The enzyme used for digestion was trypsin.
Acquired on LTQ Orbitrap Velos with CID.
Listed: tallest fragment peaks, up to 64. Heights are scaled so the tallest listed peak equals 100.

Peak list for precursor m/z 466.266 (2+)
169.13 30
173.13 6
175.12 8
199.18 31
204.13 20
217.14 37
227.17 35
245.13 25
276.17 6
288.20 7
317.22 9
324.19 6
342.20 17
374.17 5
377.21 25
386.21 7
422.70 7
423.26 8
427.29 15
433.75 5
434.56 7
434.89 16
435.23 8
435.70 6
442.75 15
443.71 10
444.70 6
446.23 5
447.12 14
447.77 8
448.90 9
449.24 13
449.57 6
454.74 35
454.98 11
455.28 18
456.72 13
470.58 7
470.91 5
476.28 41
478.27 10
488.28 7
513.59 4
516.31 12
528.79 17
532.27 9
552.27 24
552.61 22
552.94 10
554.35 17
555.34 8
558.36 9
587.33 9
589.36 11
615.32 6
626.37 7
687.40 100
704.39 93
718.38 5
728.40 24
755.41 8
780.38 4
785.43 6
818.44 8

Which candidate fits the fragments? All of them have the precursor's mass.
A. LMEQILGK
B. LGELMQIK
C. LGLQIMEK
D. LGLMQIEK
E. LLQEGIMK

Result: A, LMEQILGK. Series b and y, matched ions: 9 for A, 2 for B, 2 for C, 2 for D and 3 for E.

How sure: near certain
Assigned peaks: {"y2": 204.13, "a2": 217.14, "b2": 245.13, "y3": 317.22, "b3": 374.17, "y5": 558.36, "b5": 615.32, "y6": 687.40, "b6": 728.40, "y7": 818.44}